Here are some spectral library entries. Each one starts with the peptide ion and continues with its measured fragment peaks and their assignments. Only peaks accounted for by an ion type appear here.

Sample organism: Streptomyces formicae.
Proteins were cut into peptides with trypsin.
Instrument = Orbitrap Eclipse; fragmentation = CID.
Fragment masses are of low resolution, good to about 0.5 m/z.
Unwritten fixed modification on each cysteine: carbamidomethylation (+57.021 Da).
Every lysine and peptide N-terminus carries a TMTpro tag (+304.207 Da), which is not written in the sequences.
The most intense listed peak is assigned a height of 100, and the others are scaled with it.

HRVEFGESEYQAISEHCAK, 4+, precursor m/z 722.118
410.26, 36.0% y4²⁺
451.35, 32.7% y1
522.38, 71.9% y2
523.31, 16.4% y2 isotope
682.36, 100.0% y3
683.20, 13.7% y3 isotope
688.40, 41.8% b9²⁺
735.51, 32.8% b16³⁺
755.80, 11.4% y10²⁺
769.91, 17.5% b10²⁺
812.69, 32.4% b18³⁺
819.36, 24.6% y4
834.38, 40.3% b11²⁺
863.90, 12.4% y12²⁺
869.32, 67.1% b12²⁺
926.42, 31.0% b13²⁺
969.44, 13.4% b14²⁺
1024.99, 21.3% b15-H2O²⁺
1034.51, 57.8% b15²⁺
Assignment confidence: 99%

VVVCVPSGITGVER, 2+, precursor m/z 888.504
376.28, 12.1% a1
403.34, 2.7% y3
404.25, 39.4% b1
405.24, 10.9% b1 isotope
503.36, 26.2% b2
504.29, 8.1% b2 isotope
561.34, 3.7% y5
602.41, 19.3% b3
603.37, 9.1% b3 isotope
734.47, 2.8% a4
762.46, 16.4% b4
843.44, 5.6% b5-H2O
861.48, 30.0% b5
915.53, 38.3% y9
1014.57, 7.7% y10
1174.57, 18.0% y11
1215.72, 2.5% b9
1273.62, 21.0% y12
1372.66, 21.2% y13
1373.71, 100.0% b11
1374.67, 16.6% b11 isotope
1472.88, 10.2% b12
1473.80, 2.6% b12 isotope
Assignment confidence: 99%

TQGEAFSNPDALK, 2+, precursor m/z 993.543
406.22, 8.1% b1
451.31, 45.3% y1
534.33, 11.9% b2
564.35, 18.5% y2
591.34, 5.9% b3
635.47, 76.8% y3
720.47, 32.5% b4
750.54, 6.0% y4
791.44, 28.9% b5
847.57, 96.3% y5
848.62, 10.2% y5 isotope
910.57, 6.2% a6
938.56, 42.4% b6
961.52, 22.5% y6
984.60, 7.3% prec-H2O²⁺
1007.60, 4.6% b7-H2O
1025.59, 24.0% b7
1048.56, 45.8% y7
1111.59, 7.7% a8
1121.56, 15.9% b8-H2O
1139.58, 100.0% b8
1140.55, 16.9% b8 isotope
1195.71, 30.8% y8
1236.64, 7.3% b9
1266.78, 30.0% y9
1267.68, 5.1% y9 isotope
1333.62, 5.4% b10-H2O
1351.70, 90.8% b10
1352.68, 20.7% b10 isotope
1395.79, 7.4% y10
1422.73, 26.9% b11
1452.86, 27.0% y11
1517.79, 5.0% b12-H2O
1535.82, 62.9% b12
1536.76, 9.1% b12 isotope
1580.75, 11.7% y12
Assignment confidence: 99%

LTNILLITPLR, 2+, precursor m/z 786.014
418.33, 32.8% b1
486.25, 26.1% y4
577.42, 17.4% y10²⁺
599.45, 17.9% y5
633.42, 28.6% b3
712.47, 36.2% y6
718.51, 20.1% a4
746.49, 43.0% b4
777.00, 52.7% prec-H2O²⁺
825.58, 27.7% y7
859.60, 37.3% b5
972.65, 39.0% b6
1052.67, 23.7% y9
1085.76, 58.7% b7
1153.76, 100.0% y10
1154.71, 16.9% y10 isotope
1186.80, 37.0% b8
Assignment confidence: 99%

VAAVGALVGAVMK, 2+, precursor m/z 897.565
376.26, 6.4% a1
404.31, 30.3% b1
451.35, 29.8% y1
475.31, 23.3% b2
546.37, 37.7% b3
582.42, 51.9% y2
617.46, 5.8% a4
645.50, 61.7% b4
646.49, 4.6% b4 isotope
681.48, 30.4% y3
702.52, 21.3% b5
745.48, 6.9% a6
752.46, 20.7% y4
773.52, 48.0% b6
774.56, 5.9% b6 isotope
809.55, 100.0% y5
810.46, 7.2% y5 isotope
858.60, 7.7% a7
886.60, 38.9% b7
887.56, 4.9% b7 isotope
888.62, 11.5% prec-H2O²⁺
908.57, 37.2% y6
985.69, 89.5% b8
986.61, 11.5% b8 isotope
1021.63, 28.4% y7
1042.71, 23.2% b9
1092.69, 13.6% y8
1113.71, 38.0% b10
1114.65, 4.8% b10 isotope
1149.76, 75.9% y9
1150.69, 12.0% y9 isotope
1212.82, 46.8% b11
1213.80, 8.2% b11 isotope
1248.86, 31.7% y10
1249.79, 5.1% y10 isotope
1319.85, 31.8% y11
1320.81, 4.7% y11 isotope
1343.84, 25.6% b12
1344.93, 4.3% b12 isotope
1390.86, 52.8% y12
1391.72, 7.6% y12 isotope
Assignment confidence: 99%